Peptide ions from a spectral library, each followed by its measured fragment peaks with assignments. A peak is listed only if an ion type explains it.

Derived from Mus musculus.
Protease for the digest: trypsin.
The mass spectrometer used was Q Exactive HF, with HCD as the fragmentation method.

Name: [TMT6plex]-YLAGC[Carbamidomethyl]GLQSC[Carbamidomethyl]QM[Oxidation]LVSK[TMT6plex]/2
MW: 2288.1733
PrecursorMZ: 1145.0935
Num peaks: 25
230.170 100 intact tag
289.096 3 C[Carbamidomethyl]Q internal
331.142 2 C[Carbamidomethyl]GL internal
365.238 24 a1
376.275 26 y1
393.233 52 b1
463.307 43 y2
478.322 9 a2
506.317 35 b2
549.360 2 a3
562.375 17 y3
577.355 31 b3
634.376 10 b4
675.459 8 y4
758.497 10 y5-CH4SO
766.412 9 a5
794.406 10 b5
851.428 14 b6
886.552 3 y6-CH4SO
936.518 4 a7
964.513 18 b7
1092.572 16 b8
1133.616 8 y8-CH4SO
1179.601 7 b9
1467.688 7 b11
Certainty: 0.99

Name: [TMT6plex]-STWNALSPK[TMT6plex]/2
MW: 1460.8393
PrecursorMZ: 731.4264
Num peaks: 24
159.092 4 imm W
230.170 100 intact tag
288.134 2 TW internal
289.207 10 a1
317.202 23 b1
376.275 26 y1
390.255 9 a2
400.239 3 b2-H2O
418.250 25 b2
473.328 58 y2
560.361 28 y3
576.334 10 a3
604.331 13 b3
673.445 8 y4
690.378 3 a4
718.373 37 b4
744.480 6 y5
761.415 9 a5
789.411 37 b5
858.524 7 y6
874.498 3 a6
902.492 16 b6
971.522 2 b7-H2O
989.525 4 b7
Certainty: 0.99

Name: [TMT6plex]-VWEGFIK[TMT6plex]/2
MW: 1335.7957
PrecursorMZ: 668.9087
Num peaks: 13
120.081 18 imm F
159.092 9 imm W
230.170 100 intact tag
301.243 21 a1
329.238 29 b1
376.275 24 y1
489.360 4 y2
515.319 4 b2
636.429 4 y3
693.450 14 y4
701.380 4 b4
822.491 3 y5
1008.569 5 y6
Certainty: 0.99

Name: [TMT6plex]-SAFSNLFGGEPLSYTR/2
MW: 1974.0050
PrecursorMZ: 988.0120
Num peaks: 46
120.081 29 imm F
136.076 9 imm Y
158.092 14 y1-NH3
175.119 46 y1
183.149 21 PL-CO internal
211.144 18 PL internal
223.107 8 SY-CO internal
230.170 100 intact tag
251.103 7 SY internal
259.140 19 y2-NH3
276.167 10 y2
280.165 14 PLS-H2O internal
289.207 26 a1
298.176 22 PLS internal
317.202 58 b1
352.150 6 SYT internal
360.244 32 a2
370.228 6 b2-H2O
388.239 62 b2
391.161 7 FGGE internal
422.202 8 y3-NH3
439.230 9 y3
507.313 26 a3
509.235 7 y4-NH3
526.262 13 y4
535.308 41 b3
594.346 8 a4
604.331 6 b4-H2O
622.340 33 b4
718.374 8 b5-H2O
719.371 18 y6-NH3
821.473 19 a6
849.467 38 b6
922.464 8 y8
968.540 6 a7
979.483 23 y9
996.535 14 b7
1053.556 8 b8
1110.579 12 b9
1126.552 22 y10
1211.625 8 a10
1239.626 26 b10
1353.676 9 y12
1440.710 14 y13
1587.782 10 y14
1658.814 9 y15
Certainty: 0.99